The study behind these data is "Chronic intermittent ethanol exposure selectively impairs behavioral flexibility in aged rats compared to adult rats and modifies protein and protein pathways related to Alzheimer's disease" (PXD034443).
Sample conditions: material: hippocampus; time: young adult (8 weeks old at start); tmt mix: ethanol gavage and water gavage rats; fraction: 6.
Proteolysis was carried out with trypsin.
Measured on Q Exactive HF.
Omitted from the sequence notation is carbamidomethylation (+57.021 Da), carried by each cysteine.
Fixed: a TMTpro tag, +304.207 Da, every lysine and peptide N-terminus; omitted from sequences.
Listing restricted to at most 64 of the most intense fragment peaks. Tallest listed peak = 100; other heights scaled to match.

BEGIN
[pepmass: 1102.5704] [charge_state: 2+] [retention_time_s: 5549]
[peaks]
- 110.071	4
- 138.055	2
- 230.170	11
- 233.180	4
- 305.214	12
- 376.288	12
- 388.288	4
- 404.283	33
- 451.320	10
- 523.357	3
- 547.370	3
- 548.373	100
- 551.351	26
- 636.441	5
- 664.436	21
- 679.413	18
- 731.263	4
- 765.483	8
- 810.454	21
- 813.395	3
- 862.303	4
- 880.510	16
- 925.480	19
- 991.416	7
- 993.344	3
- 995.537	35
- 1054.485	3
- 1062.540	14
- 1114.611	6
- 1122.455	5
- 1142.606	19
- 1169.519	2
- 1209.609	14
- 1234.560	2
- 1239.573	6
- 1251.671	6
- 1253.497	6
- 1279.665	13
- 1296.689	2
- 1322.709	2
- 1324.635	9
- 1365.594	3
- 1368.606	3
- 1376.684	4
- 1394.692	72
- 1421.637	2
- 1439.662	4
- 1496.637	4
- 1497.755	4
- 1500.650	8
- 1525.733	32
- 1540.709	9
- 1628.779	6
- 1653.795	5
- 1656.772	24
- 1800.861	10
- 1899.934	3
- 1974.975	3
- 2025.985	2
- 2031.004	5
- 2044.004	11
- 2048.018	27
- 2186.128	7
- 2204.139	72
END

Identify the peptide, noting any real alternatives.
VFITDDFHDMMPK
How sure: high

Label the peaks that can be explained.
[(451.320, "y_1"), (548.373, "y_2"), (679.413, "y_3"), (810.454, "y_4"), (925.480, "y_5"), (1062.540, "y_6"), (1209.609, "y_7"), (1324.635, "y_8"), (1439.662, "y_9"), (1540.709, "y_10"), (1653.795, "y_11"), (1800.861, "y_12"), (404.283, "b_1"), (551.351, "b_2"), (664.436, "b_3"), (765.483, "b_4"), (880.510, "b_5"), (995.537, "b_6"), (1142.606, "b_7"), (1279.665, "b_8"), (1394.692, "b_9"), (1525.733, "b_10"), (1656.772, "b_11"), (1376.684, "b_9-H2O"), (376.288, "a_1"), (523.357, "a_2"), (636.441, "a_3"), (1114.611, "a_7"), (1251.671, "a_8"), (1628.779, "a_11"), (2204.139, "parent"), (110.071, "imm H"), (305.214, "intact tag")]